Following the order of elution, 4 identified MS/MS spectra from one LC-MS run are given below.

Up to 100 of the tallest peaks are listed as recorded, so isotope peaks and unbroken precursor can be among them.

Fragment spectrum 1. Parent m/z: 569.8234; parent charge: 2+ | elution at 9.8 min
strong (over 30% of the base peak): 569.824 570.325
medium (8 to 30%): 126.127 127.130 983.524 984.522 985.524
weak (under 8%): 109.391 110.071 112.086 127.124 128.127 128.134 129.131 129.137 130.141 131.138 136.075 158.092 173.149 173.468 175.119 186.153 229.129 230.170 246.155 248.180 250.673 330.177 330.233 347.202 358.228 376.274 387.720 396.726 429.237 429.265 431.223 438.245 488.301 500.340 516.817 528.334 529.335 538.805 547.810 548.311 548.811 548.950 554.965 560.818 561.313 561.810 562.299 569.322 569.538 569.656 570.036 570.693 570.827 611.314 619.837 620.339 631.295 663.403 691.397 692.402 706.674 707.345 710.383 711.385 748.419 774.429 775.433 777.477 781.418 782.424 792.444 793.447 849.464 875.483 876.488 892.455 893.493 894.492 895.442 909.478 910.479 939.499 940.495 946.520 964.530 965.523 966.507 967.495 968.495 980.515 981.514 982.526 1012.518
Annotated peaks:
y1 +R	175.119
y2 +A	246.155
y3 +T	347.202
y5 +YT	611.314
y6 +V	710.383
y7 +A	781.418
b1 +[TMT6plex]-Q	358.228
b2 +A	429.265
b3 +V	528.334
b4 +Y	691.397
b5 +T	792.444
b6 +T	893.493
b7 +A	964.530
y1-NH3	158.092
y2-NH3	229.129
y3-NH3	330.177
y4-NH3	431.223
b5-H2O	774.429
b6-H2O	875.483
b7-H2O	946.520
a1	330.233
a3	500.340
a4	663.403
parent-H2O^2	560.818
parent-NH3^2	561.313
parent^2	569.824
R-NH3 immonium	112.086
Y immonium	136.075
tag ion	230.170
reporter ion	126.127
reporter ion	127.124
reporter ion	127.130
reporter ion	128.127
reporter ion	128.134
reporter ion	129.131
reporter ion	129.137
reporter ion	130.141
reporter ion	131.138
b3 M+1	529.335
parent-NH3^2 M+1	561.810
parent^2 M+1	570.325
parent^2 M+2	570.827
b4 M+1	692.402
y6 M+1	711.385
b5-H2O M+1	775.433
y7 M+1	782.424
b5 M+1	793.447
b6-H2O M+1	876.488
b6 M+1	894.492
Sequences that fit:
#1 [TMT6plex]-QAVYTTAR (high, 99%)

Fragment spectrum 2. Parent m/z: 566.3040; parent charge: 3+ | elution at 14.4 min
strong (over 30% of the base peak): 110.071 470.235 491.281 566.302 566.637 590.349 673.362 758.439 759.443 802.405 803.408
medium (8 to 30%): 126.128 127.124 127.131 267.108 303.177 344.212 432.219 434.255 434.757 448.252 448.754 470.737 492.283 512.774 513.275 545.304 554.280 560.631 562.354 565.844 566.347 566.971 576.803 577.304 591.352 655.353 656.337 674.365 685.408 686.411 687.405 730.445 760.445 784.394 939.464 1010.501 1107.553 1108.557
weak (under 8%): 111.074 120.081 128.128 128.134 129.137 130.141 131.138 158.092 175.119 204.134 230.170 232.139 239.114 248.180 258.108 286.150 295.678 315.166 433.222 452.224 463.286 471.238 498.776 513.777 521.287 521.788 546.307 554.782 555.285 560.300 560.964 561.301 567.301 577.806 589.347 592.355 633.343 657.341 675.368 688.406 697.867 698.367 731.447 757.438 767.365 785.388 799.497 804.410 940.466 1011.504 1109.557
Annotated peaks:
y1 +R	175.119
y2 +G	232.139
y3 +A	303.177
y4 +E	432.219
y5 +I	545.304
y6 +Q	673.362
y7 +E	802.405
y8 +H	939.464
y8^2	470.235
y9 +A	1010.501
y10 +P	1107.553
y10^2	554.280
b1 +[TMT6plex]-N	344.212
b2 +F	491.281
b3 +V	590.349
b4 +P	687.405
b5 +A	758.439
b6^2 +H	448.252
b7^2 +E	512.774
b8^2 +Q	576.803
b9^2 +I	633.343
b10^2 +E	697.867
y1-NH3	158.092
y3-NH3	286.150
y6-H2O	655.353
y6-NH3	656.337
y7-H2O	784.394
a2	463.286
a3	562.354
a5	730.445
parent-H2O^3	560.300
parent-NH3^3	560.631
parent^3	566.302
int HE-CO	239.114
int EQ	258.108
int HE	267.108
H immonium	110.071
F immonium	120.081
tag ion	230.170
reporter ion	126.128
reporter ion	127.124
reporter ion	127.131
reporter ion	128.128
reporter ion	128.134
reporter ion	129.137
reporter ion	130.141
reporter ion	131.138
H immonium M+1	111.074
y4 M+1	433.222
b6^2 M+1	448.754
y8^2 M+1	470.737
y8^2 M+2	471.238
b2 M+1	492.283
b7^2 M+1	513.275
b7^2 M+2	513.777
y5 M+1	546.307
y10^2 M+1	554.782
y10^2 M+2	555.285
parent-NH3^3 M+1	560.964
parent-NH3^3 M+2	561.301
parent^3 M+1	566.637
parent^3 M+2	566.971
parent^3 M+3	567.301
b8^2 M+1	577.304
b8^2 M+2	577.806
b3 M+1	591.352
b3 M+2	592.355
y6-NH3 M+1	657.341
y6 M+1	674.365
y6 M+2	675.368
b4 M+1	688.406
b10^2 M+1	698.367
a5 M+1	731.447
b5 M+1	759.443
b5 M+2	760.445
y7 M+1	803.408
y7 M+2	804.410
y8 M+1	940.466
y9 M+1	1011.504
y10 M+1	1108.557
y10 M+2	1109.557
Sequences that fit:
#1 [TMT6plex]-NFVPAHEQIEAGR (high, 99%)

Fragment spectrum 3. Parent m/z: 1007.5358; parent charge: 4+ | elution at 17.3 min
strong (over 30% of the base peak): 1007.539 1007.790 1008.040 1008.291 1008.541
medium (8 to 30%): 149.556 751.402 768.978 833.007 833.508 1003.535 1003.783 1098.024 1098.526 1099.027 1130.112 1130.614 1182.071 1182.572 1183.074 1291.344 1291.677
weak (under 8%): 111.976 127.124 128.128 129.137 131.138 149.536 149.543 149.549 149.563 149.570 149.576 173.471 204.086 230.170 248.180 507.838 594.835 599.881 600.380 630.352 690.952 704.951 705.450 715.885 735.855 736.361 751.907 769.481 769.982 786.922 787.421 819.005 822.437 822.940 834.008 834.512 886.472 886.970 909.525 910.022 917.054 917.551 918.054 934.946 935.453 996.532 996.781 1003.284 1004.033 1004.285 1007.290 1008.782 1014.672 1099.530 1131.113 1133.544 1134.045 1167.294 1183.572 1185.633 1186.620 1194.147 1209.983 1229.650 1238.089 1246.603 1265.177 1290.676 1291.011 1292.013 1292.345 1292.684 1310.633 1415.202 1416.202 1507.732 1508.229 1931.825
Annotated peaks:
y12^2	735.855
y16^2	934.946
y19^2 +PQT	1098.024
y20^2 +A	1133.544
y21^2 +P	1182.071
y25^2	1415.202
b5	1014.672
b5^2	507.838
b7^2 +PS	599.881
b9^2 +PL	704.951
b10^2 +Q	768.978
b11^2 +Q	833.007
b13^2 +PA	917.054
parent-NH3^4	1003.284
parent^4	1007.539
tag ion	230.170
reporter ion	127.124
reporter ion	128.128
reporter ion	129.137
reporter ion	131.138
b7^2 M+1	600.380
b9^2 M+1	705.450
y12^2 M+1	736.361
b10^2 M+1	769.481
b10^2 M+2	769.982
b11^2 M+1	833.508
b11^2 M+2	834.008
b11^2 M+3	834.512
b13^2 M+1	917.551
b13^2 M+2	918.054
y16^2 M+1	935.453
parent-NH3^4 M+1	1003.535
parent-NH3^4 M+2	1003.783
parent-NH3^4 M+3	1004.033
parent^4 M+1	1007.790
parent^4 M+2	1008.040
parent^4 M+3	1008.291
y19^2 M+1	1098.526
y19^2 M+2	1099.027
y19^2 M+3	1099.530
y20^2 M+1	1134.045
y21^2 M+1	1182.572
y21^2 M+2	1183.074
y21^2 M+3	1183.572
Sequences that fit:
#1 [TMT6plex]-LQVSK[TMT6plex]PSPLQQPAPQTPTAEQRPQTMAEQPER (high, 99%)

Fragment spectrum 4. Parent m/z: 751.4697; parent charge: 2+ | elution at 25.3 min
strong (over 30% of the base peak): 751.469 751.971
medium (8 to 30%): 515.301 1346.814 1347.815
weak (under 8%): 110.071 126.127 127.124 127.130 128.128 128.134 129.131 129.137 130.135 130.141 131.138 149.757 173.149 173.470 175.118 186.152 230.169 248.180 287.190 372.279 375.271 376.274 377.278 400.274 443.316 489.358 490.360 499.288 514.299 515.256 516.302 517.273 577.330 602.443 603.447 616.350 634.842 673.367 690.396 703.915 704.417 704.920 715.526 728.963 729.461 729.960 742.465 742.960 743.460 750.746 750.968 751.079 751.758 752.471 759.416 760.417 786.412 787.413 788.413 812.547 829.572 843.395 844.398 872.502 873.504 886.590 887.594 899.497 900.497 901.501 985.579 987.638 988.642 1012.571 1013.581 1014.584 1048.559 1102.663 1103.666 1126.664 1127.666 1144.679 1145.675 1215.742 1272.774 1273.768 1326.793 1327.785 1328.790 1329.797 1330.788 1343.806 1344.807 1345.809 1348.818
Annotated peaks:
y1 +K[TMT6plex]	376.274
y2 +I	489.358
y3 +I	602.443
y4 +L	715.526
y5 +N	829.572
y6 +G	886.590
y7 +T	987.638
y8 +D	1102.663
y9 +L	1215.742
b1 +[TMT6plex]-G	287.190
b2 +L	400.274
b3 +D	515.301
b4 +T	616.350
b5 +G	673.367
b6 +N	787.413
b7 +L	900.497
b8 +I	1013.581
b9 +I	1126.664
y5-NH3	812.547
a2	372.279
a6	759.416
a7	872.502
a8	985.579
parent-H2O^2	742.465
parent-NH3^2	742.960
parent^2	751.469
tag ion	230.169
reporter ion	126.127
reporter ion	127.124
reporter ion	127.130
reporter ion	128.128
reporter ion	128.134
reporter ion	129.131
reporter ion	129.137
reporter ion	130.135
reporter ion	130.141
reporter ion	131.138
y1 M+1	377.278
y2 M+1	490.360
b3 M+1	516.302
y3 M+1	603.447
parent-NH3^2 M+1	743.460
parent^2 M+1	751.971
parent^2 M+2	752.471
a6 M+1	760.417
b6 M+1	788.413
a7 M+1	873.504
y6 M+1	887.594
b7 M+1	901.501
y7 M+1	988.642
b8 M+1	1014.584
y8 M+1	1103.666
b9 M+1	1127.666
Sequences that fit:
#1 [TMT6plex]-GLDTGNLIIK[TMT6plex] (high, 99%)

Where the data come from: Species: Thermochaetoides thermophila. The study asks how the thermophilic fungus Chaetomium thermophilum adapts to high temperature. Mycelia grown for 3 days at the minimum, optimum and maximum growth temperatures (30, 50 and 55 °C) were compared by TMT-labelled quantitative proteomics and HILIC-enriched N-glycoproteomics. Experimental condition: strain: CGMCC 3.17990; material: mycelium; medium: CCM medium; time: 3 days growth; temperature: 30, 50 and 55 °C mixed in one TMT set; fraction: 13. Protease for the digest: trypsin. Instrument: Q Exactive Plus (fragmentation by HCD).